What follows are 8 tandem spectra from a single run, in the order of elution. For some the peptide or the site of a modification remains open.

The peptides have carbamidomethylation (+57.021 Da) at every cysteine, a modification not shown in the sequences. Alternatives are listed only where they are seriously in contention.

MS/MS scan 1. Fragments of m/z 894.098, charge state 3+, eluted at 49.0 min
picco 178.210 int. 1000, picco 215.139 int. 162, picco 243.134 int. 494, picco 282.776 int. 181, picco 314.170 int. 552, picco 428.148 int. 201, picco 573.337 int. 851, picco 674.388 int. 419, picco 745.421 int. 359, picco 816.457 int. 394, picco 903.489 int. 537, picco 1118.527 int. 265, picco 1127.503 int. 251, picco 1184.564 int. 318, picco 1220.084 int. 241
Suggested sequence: LEAIEDDSVKETDSSSASAATPSK[GG]K (0.80) or LEAIEDDSVKETDSSSASAATPSKK[GG] (0.05)
Fragment assignments, assuming the first:
| m/z | ion |
|---|---|
| 573.337 | y4 |
| 674.388 | y5 |
| 745.421 | y6 |
| 816.457 | y7 |
| 903.489 | y8 |
| 243.134 | b2 |
| 314.170 | b3 |
| 1118.527 | y21-H2O++ |
| 215.139 | a2 |

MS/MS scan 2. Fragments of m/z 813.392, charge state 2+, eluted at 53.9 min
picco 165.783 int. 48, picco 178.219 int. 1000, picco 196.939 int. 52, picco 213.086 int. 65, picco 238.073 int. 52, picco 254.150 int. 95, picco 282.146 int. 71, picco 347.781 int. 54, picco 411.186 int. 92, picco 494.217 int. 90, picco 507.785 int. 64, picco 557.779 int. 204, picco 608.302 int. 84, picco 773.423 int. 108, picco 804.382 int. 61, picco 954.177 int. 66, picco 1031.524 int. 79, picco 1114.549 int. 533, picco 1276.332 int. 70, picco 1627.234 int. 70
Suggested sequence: [Gln->pyro-Glu]-QGIETPEDQNDLRK (0.90)
Fragment assignments:
| m/z | ion |
|---|---|
| 773.423 | y6 |
| 1114.549 | y9 |
| 557.779 | y9++ |
| 608.302 | y10++ |
| 282.146 | b3 |
| 411.186 | b4 |
| 494.217 | b5-H2O |
| 254.150 | a3 |
| 804.382 | precursor-H2O++ |

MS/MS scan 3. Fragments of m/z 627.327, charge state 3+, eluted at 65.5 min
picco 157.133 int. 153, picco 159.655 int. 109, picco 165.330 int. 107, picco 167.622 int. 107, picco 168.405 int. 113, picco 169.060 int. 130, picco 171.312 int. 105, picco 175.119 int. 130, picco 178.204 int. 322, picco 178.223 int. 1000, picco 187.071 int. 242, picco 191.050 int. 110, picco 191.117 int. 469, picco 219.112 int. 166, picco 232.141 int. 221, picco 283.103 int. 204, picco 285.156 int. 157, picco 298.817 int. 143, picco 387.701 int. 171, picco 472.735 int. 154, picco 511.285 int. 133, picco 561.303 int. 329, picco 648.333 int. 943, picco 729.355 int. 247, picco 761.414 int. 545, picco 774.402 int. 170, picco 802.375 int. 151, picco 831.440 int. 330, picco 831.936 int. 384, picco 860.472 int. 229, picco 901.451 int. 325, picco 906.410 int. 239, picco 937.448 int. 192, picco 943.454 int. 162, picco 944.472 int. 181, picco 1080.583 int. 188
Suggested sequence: AFPNK[GG]QGYVLSSIEGR (0.99)
Fragment assignments:
| m/z | ion |
|---|---|
| 175.119 | y1 |
| 232.141 | y2 |
| 561.303 | y5 |
| 648.333 | y6 |
| 761.414 | y7 |
| 860.472 | y8 |
| 1080.583 | y10 |
| 831.440 | y14++ |
| 219.112 | b2 |
| 774.402 | y13-NH3++ |
| 191.117 | a2 |
| 169.060 | internal-EG-H2O |
| 187.071 | internal-EG |
| 831.936 | y14++ isotope |

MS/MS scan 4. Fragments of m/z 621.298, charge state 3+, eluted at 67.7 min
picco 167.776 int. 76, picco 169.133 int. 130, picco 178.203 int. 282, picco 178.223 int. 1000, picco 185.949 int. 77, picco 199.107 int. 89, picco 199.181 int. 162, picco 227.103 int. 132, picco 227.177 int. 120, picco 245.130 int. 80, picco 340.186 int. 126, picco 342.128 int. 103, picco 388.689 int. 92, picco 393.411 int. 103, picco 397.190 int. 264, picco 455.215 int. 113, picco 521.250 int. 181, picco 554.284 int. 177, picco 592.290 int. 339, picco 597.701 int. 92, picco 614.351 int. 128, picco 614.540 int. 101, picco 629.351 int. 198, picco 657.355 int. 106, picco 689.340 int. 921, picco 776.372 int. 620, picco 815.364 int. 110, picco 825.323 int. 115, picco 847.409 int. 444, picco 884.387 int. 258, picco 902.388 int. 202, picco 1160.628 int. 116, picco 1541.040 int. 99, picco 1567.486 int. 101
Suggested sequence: PEIVDTCSLASPASVCR (0.99)
Fragment assignments:
| m/z | ion |
|---|---|
| 521.250 | y4 |
| 592.290 | y5 |
| 689.340 | y6 |
| 776.372 | y7 |
| 388.689 | y7++ |
| 847.409 | y8 |
| 227.103 | b2 |
| 340.186 | b3 |
| 554.284 | b5 |
| 815.364 | b7 |
| 902.388 | b8 |
| 884.387 | b8-H2O |
| 199.107 | a2 |

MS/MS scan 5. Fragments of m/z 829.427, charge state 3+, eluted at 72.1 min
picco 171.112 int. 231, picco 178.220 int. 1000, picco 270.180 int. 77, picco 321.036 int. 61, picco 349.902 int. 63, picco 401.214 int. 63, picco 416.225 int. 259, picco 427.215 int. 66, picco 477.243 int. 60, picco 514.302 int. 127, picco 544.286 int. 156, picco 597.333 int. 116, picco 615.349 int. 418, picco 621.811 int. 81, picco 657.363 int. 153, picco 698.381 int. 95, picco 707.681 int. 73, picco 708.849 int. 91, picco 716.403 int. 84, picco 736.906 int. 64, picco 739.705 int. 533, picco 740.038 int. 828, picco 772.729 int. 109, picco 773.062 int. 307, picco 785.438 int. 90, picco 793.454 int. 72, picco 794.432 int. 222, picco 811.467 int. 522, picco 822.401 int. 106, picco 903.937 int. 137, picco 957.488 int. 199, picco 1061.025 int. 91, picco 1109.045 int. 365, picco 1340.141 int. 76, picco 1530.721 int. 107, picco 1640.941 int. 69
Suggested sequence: AVVPAK[GG]YLDEDTIYHLQPSGR (0.99)
Fragment assignments:
| m/z | ion |
|---|---|
| 416.225 | y4 |
| 544.286 | y5 |
| 657.363 | y6 |
| 794.432 | y7 |
| 957.488 | y8 |
| 1530.721 | y13 |
| 822.401 | y14++ |
| 903.937 | y15++ |
| 1109.045 | y18++ |
| 739.705 | y18+++ |
| 772.729 | y19+++ |
| 171.112 | b2 |
| 270.180 | b3 |
| 708.849 | b12++ |
| 477.243 | internal-AK[GG]Y |
| 740.038 | y18+++ isotope |

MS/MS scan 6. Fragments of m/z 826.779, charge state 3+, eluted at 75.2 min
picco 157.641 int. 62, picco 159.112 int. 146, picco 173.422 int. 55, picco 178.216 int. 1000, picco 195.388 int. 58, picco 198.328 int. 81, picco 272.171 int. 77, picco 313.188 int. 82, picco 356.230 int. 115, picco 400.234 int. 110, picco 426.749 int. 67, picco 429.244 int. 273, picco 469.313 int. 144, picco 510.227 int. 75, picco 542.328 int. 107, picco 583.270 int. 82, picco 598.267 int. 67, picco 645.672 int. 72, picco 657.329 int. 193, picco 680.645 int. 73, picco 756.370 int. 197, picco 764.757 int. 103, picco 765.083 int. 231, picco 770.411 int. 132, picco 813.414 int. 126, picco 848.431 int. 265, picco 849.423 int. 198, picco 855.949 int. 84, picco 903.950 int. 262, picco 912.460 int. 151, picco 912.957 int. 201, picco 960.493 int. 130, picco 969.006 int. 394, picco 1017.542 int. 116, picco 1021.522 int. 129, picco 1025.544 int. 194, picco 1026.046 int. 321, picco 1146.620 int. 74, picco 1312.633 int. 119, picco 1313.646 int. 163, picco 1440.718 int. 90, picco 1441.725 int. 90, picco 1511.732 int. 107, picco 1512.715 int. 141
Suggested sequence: SVK[GG]LLQALAQYQNHLQEQPR (0.99)
Fragment assignments:
| m/z | ion |
|---|---|
| 272.171 | y2 |
| 400.234 | y3 |
| 657.329 | y5 |
| 770.411 | y6 |
| 1021.522 | y8 |
| 1312.633 | y10 |
| 1511.732 | y12 |
| 756.370 | y12++ |
| 848.431 | y14++ |
| 912.460 | y15++ |
| 969.006 | y16++ |
| 1025.544 | y17++ |
| 1146.620 | y18++ |
| 429.244 | b3 |
| 542.328 | b4 |
| 903.950 | y15-NH3++ |
| 960.493 | y16-NH3++ |
| 159.112 | a2 |
| 313.188 | internal-LQA |
| 356.230 | internal-K[GG]L |
| 469.313 | internal-K[GG]LL |
| 912.957 | y15++ isotope |
| 1026.046 | y17++ isotope |
| 1313.646 | y10 isotope |

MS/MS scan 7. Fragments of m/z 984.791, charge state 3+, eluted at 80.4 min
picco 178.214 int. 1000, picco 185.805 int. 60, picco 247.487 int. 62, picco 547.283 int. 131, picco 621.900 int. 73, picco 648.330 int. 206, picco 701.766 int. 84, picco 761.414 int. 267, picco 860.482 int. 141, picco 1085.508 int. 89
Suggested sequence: STEEVDMK[GG]NINMDNDLEVLTSSPTR (0.60)
Fragment assignments:
| m/z | ion |
|---|---|
| 547.283 | y5 |
| 648.330 | y6 |
| 761.414 | y7 |
| 860.482 | y8 |

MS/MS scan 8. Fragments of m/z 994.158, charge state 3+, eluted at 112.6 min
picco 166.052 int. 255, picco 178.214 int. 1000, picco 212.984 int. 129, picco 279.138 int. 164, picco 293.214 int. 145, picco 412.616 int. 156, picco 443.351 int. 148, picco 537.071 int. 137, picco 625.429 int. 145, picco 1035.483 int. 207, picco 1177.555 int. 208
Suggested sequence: GLAFIQDPDGYWIEILNPNK[GG]MATLM[Oxidation] (0.60)
Fragment assignments:
| m/z | ion |
|---|---|
| 166.052 | y1 |
| 279.138 | y2 |
| 1035.483 | y8 |
| 1177.555 | b11 |

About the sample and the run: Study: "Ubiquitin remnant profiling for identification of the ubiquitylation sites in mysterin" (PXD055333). This one is from Homo sapiens. Enzymatic digestion was performed using trypsin. These are HCD spectra acquired on Orbitrap Fusion Lumos.